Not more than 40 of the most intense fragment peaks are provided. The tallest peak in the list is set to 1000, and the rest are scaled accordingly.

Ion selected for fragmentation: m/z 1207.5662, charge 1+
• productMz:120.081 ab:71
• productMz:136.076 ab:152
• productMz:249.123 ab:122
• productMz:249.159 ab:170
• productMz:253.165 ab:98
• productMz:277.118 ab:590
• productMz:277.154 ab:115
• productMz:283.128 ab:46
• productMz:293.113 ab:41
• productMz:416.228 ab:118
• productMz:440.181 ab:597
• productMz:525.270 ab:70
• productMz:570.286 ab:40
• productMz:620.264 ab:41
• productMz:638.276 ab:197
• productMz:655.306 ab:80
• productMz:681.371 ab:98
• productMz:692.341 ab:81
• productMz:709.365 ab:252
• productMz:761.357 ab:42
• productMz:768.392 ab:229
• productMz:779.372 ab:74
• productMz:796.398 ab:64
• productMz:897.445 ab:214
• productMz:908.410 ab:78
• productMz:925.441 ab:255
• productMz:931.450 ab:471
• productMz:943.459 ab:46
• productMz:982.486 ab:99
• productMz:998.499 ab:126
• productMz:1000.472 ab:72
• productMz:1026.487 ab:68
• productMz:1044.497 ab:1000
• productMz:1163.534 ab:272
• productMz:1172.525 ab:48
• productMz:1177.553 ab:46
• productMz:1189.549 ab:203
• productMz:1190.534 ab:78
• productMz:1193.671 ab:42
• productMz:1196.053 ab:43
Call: FEYIRSETY
P(correct): 99%
Chemical formula: C56H78N12O18 | Theoretical neutral mass: 1206.5557 Da | Matched intensity: 68% | Source protein: Ras suppressor protein 1 (RSU1, Q15404) | Location: 234-242 | Species: Homo sapiens | Measured neutral mass: 1206.559 Da
Labelled peaks:
• productMz:120.081 ab:71 annotation:imm(F)
• productMz:136.076 ab:152 annotation:imm(Y)
• productMz:249.123 ab:122 annotation:a_2
• productMz:249.159 ab:170 annotation:internal-YI-CO
• productMz:253.165 ab:98 annotation:none
• productMz:277.118 ab:590 annotation:b_2
• productMz:277.154 ab:115 annotation:internal-YI
• productMz:283.128 ab:46 annotation:y_2
• productMz:293.113 ab:41 annotation:internal-EY
• productMz:416.228 ab:118 annotation:none
• productMz:440.181 ab:597 annotation:b_3
• productMz:525.270 ab:70 annotation:none
• productMz:570.286 ab:40 annotation:none
• productMz:620.264 ab:41 annotation:none
• productMz:638.276 ab:197 annotation:y_5-NH3
• productMz:655.306 ab:80 annotation:y_5
• productMz:681.371 ab:98 annotation:a_5
• productMz:692.341 ab:81 annotation:b_5-NH3
• productMz:709.365 ab:252 annotation:b_5
• productMz:761.357 ab:42 annotation:none
• productMz:768.392 ab:229 annotation:y_6
• productMz:779.372 ab:74 annotation:b_6-NH3
• productMz:796.398 ab:64 annotation:b_6
• productMz:897.445 ab:214 annotation:a_7
• productMz:908.410 ab:78 annotation:b_7-NH3
• productMz:925.441 ab:255 annotation:b_7
• productMz:931.450 ab:471 annotation:y_7
• productMz:943.459 ab:46 annotation:none
• productMz:982.486 ab:99 annotation:none
• productMz:998.499 ab:126 annotation:a_8
• productMz:1000.472 ab:72 annotation:none
• productMz:1026.487 ab:68 annotation:b_8
• productMz:1044.497 ab:1000 annotation:none
• productMz:1163.534 ab:272 annotation:none
• productMz:1172.525 ab:48 annotation:none
• productMz:1177.553 ab:46 annotation:none
• productMz:1189.549 ab:203 annotation:precursor-H2O
• productMz:1190.534 ab:78 annotation:precursor-NH3
• productMz:1193.671 ab:42 annotation:none
• productMz:1196.053 ab:43 annotation:none

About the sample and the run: Taxon: Homo sapiens. Sample details: strain: C8166; material: T cell line cells; treatment: uninfected; extract: HLA class I-bound peptides (W6/32 immunoprecipitation). Data were acquired on peptides that had not been treated with a protease. Instrument | Orbitrap Fusion Lumos.